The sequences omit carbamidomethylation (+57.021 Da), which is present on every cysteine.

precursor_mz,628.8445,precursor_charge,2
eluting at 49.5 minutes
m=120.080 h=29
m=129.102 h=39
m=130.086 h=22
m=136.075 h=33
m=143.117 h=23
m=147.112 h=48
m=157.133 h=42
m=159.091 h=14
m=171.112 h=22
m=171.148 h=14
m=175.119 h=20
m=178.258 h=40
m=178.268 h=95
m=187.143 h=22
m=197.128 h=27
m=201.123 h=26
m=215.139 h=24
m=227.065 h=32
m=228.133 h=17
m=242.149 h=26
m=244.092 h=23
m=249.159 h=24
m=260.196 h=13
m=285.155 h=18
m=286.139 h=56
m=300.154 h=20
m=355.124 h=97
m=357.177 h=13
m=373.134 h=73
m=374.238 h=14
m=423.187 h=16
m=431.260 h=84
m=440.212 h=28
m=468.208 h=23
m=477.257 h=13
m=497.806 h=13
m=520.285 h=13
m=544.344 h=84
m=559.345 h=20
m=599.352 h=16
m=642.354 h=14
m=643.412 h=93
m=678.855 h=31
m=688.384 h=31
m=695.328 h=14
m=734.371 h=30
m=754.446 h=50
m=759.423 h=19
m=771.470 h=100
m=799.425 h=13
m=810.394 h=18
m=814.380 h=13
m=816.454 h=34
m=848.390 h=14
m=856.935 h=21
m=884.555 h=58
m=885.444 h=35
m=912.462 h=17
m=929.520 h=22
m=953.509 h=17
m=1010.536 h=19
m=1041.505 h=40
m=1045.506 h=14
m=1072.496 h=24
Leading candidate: EDQIQVIGNLK (prob. 0.99)
Theoretical neutral mass: 1255.6772 Da; Backbone bonds with an ion: 8 of 10; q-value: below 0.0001; Measured neutral mass: 1255.674 Da; Residues the ladder does not order: E1-Q3
Peak annotations:
y1	147.112
y2	260.196
y3	374.238
y4	431.260
y5	544.344
y6	643.412
y7	771.470
y8	884.555
b3	373.134
y1-H2O	129.102
y1-NH3	130.086
y7-NH3	754.446
b2-H2O	227.065
b3-H2O	355.124
b4-H2O	468.208
b6-H2O	695.328
int(IGN)	285.155
int(DQI)	357.177
Probably co-isolated: IGDLQAFQGHGSGNLAGLK, 3+, precursor 628.33. Ions: b2 171.112, b3 286.139, y9 816.454, y10 953.509, y11 1010.536

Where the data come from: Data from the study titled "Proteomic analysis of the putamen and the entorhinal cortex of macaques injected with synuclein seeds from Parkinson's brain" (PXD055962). Putamen and entorhinal cortex patches lysed in RIPA; 5 µg protein short SDS-PAGE, in-gel trypsin digestion, peptide extraction; label-free LC-MS/MS on Orbitrap Fusion Lumos. Conditions of this sample: organism: Papio (baboon). The enzyme used for digestion was trypsin. These are HCD spectra acquired on Orbitrap Fusion Lumos.